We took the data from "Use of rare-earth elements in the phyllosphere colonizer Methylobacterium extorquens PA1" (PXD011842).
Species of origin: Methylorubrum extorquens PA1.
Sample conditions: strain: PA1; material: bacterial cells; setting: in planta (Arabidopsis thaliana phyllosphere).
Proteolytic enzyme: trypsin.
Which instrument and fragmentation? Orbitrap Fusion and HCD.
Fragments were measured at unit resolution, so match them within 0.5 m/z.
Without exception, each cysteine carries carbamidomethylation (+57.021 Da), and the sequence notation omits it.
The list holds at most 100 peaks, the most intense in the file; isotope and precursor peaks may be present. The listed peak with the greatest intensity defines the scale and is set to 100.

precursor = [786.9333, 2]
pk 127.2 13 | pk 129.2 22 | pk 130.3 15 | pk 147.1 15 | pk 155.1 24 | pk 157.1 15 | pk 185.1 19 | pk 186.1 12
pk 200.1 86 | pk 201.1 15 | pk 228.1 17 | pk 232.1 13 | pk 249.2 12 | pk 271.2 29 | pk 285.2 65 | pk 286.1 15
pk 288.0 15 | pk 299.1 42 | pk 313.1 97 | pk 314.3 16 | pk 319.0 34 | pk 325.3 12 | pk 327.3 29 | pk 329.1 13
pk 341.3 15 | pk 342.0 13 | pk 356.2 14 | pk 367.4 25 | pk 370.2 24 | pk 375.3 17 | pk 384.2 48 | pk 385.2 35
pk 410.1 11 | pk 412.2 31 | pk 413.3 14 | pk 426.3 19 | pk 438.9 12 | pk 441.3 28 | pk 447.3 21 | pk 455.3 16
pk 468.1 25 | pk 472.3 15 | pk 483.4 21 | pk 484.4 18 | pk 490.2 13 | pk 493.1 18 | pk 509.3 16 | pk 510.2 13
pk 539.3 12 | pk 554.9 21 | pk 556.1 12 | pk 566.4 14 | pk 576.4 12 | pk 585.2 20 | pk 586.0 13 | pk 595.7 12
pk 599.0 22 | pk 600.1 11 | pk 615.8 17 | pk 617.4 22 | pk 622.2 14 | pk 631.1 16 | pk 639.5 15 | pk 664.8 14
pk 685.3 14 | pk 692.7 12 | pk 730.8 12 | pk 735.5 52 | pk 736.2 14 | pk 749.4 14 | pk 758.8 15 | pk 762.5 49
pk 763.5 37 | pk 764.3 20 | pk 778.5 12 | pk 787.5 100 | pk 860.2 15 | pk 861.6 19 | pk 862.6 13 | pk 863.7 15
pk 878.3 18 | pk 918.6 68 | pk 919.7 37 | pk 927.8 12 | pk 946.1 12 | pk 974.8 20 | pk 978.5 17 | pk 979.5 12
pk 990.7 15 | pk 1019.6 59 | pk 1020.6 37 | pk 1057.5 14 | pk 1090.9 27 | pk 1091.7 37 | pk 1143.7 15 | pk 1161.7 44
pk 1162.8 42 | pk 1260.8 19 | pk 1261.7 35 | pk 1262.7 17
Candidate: GAAIVAATGVSVEQATK, probability 0.99
Calculated mass: 1571.8519 Da
Cleavages seen: 12 of 16
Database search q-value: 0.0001
Annotated peaks: b4 at 313.1, b3 at 200.1, y9 at 918.6, a4 at 285.2, y10 at 1019.6, y7 at 762.5, y12 at 1161.7, y9 iso1 at 919.7, y10 iso1 at 1020.6, y3 at 319.0, b5 at 412.2, b2 or y1-H2O at 129.2, y4 at 447.3, b6 at 483.4, y8 at 861.6, y13 at 1260.8, a6 at 455.3, y13²⁺ at 631.1, y1 at 147.1, y8 iso1 at 862.6, y5 at 576.4